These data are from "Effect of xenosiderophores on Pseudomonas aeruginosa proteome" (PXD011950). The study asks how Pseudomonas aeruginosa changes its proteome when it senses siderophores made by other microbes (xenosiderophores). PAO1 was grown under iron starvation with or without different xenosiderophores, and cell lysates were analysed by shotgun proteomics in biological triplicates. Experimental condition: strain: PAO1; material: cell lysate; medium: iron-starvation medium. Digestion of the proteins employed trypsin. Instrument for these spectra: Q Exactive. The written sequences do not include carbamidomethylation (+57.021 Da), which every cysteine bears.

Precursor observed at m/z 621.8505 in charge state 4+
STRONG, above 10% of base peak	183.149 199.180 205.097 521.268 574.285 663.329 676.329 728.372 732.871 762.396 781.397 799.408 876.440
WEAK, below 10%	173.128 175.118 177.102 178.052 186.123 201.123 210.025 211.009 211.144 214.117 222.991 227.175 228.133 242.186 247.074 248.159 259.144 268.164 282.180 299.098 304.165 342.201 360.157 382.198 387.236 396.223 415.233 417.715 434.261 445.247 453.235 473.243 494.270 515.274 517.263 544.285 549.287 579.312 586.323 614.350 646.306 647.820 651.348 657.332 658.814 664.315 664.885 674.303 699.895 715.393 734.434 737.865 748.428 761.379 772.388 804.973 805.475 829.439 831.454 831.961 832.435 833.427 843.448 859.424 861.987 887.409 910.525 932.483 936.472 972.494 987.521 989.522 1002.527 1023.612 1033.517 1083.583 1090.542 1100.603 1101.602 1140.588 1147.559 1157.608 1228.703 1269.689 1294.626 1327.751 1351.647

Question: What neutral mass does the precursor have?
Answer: 2483.373 Da, where the mass equals 4 times (m/z − 1.00728).

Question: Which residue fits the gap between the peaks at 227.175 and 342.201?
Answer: A gap of 115.026 fits aspartate (D), residue mass 115.027.

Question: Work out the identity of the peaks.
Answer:
| m/z | ion |
|---|---|
| 248.16 | y2 |
| 434.26 | y4 |
| 549.29 | y5 |
| 663.33 | y6 |
| 762.40 | y7 |
| 876.44 | y8 |
| 989.52 | y9 |
| 1157.61 | y11 |
| 579.31 | y11²⁺ |
| 227.18 | b2 |
| 342.20 | b3 |
| 473.24 | b4 |
| 586.32 | b5 |
| 829.44 | b7 |
| 415.23 | b7²⁺ |
| 987.52 | b9 |
| 494.27 | b9²⁺ |
| 1100.60 | b10 |
| 1228.70 | b11 |
| 1327.75 | b12 |
| 748.43 | b14²⁺ |
| 804.97 | b15²⁺ |
| 861.99 | b16²⁺ |
| 646.31 | y6-NH3 |
| 859.42 | y8-NH3 |
| 972.49 | y9-NH3 |
| 1140.59 | y11-NH3 |
| 1083.58 | b10-NH3 |
| 199.18 | a2 |
| 445.25 | a4 |
| 268.16 | internal-VPA |
| 282.18 | internal-PAI |
| 360.16 | internal-LDM |
| 396.22 | internal-PAIN |
| 805.48 | b15²⁺ 13C |
| 1101.60 | b10 13C |

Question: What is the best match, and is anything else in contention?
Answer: LLDMLKN(deam)GTLKVPAINVNDSVTK
Conf.: 0.95

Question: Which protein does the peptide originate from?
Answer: Adenosylhomocysteinase (ahcY, Q9I685), residues 172 to 194.

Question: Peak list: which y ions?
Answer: y2, y4, y5, y6, y7, y8, y9 and y11.